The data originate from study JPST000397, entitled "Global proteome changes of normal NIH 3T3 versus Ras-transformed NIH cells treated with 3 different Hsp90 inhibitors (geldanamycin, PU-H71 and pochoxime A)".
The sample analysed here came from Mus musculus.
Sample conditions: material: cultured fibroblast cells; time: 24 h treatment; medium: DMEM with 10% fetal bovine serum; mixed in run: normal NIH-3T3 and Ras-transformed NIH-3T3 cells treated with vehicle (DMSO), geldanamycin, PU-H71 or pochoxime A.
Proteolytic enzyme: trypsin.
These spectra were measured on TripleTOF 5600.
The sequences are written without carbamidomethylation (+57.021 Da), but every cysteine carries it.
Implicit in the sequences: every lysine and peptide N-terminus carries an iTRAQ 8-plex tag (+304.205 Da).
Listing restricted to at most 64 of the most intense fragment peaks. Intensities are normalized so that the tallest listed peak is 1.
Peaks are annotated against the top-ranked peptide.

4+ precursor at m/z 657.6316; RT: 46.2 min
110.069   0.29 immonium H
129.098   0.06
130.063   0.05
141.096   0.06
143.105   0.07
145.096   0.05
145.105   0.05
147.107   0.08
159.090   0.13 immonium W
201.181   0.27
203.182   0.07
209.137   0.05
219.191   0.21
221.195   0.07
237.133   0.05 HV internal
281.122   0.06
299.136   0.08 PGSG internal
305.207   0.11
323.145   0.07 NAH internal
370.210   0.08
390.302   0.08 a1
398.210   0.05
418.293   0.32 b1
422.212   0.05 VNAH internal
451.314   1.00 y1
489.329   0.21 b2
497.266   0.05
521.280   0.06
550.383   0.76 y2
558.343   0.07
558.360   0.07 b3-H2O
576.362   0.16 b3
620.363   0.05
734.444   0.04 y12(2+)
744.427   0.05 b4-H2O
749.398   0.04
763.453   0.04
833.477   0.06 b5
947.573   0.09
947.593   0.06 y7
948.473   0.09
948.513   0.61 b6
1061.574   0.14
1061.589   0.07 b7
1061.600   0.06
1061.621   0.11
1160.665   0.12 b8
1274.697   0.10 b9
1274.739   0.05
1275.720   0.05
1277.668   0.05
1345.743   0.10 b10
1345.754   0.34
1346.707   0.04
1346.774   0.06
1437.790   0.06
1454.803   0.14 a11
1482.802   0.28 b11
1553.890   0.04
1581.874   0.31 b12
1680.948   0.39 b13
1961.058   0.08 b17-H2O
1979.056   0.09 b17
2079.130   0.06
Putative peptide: IASWADIVNAHVVPGSGVVK (firm)
Mods: only the fixed ones; Chemical formula: C106[13C]14H195N31[15N]2O32; Calculated mass: 2626.5056 Da; Precursor error: -3.2 ppm; Matched intensity: 66%; Observed mass: 2626.497 Da; Residues whose order the peaks leave open: W4-A5, P14-G17